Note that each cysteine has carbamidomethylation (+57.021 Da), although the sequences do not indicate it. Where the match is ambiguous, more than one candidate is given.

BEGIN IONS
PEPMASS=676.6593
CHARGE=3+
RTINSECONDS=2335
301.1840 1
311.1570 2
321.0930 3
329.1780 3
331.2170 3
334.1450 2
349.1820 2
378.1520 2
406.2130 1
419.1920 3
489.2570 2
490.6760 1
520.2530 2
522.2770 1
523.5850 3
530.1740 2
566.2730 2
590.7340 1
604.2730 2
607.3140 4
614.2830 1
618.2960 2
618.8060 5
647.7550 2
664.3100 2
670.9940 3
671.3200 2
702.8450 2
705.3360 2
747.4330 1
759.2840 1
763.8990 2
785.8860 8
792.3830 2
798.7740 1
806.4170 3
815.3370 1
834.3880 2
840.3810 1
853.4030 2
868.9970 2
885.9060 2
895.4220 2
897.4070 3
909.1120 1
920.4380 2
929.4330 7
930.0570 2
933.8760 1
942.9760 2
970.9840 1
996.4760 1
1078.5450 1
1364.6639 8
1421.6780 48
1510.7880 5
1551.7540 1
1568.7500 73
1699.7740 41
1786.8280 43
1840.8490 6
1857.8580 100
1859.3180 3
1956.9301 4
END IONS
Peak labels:
y(2)	331.2170
y(11)	1364.6639
y(12)	1421.6780
y(13)	1568.7500
y(14)	1699.7740
y(15)	1786.8280
y(16)	1857.8580
y(16)++	929.4330
y(17)	1956.9301
b(4)	329.1780
b(7)	664.3100
y(5)-NH3	705.3360
y(9)-NH3++	566.2730
y(16)-NH3	1840.8490
y(16)-H2O++	920.4380
p-NH3+++	670.9940
Best candidate: AVASMFGESANLQDFERR, probability 0.90
Monoisotopic mass: 2026.9531 Da | Share of listed intensity explained: 77% | Bonds covered: 8 of 17 | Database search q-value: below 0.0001 | Stretches of unproven order: E8-E16

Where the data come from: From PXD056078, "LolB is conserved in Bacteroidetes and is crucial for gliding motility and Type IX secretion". This sample is of Flavobacterium johnsoniae origin. Protease: trypsin. The instrument was timsTOF Pro.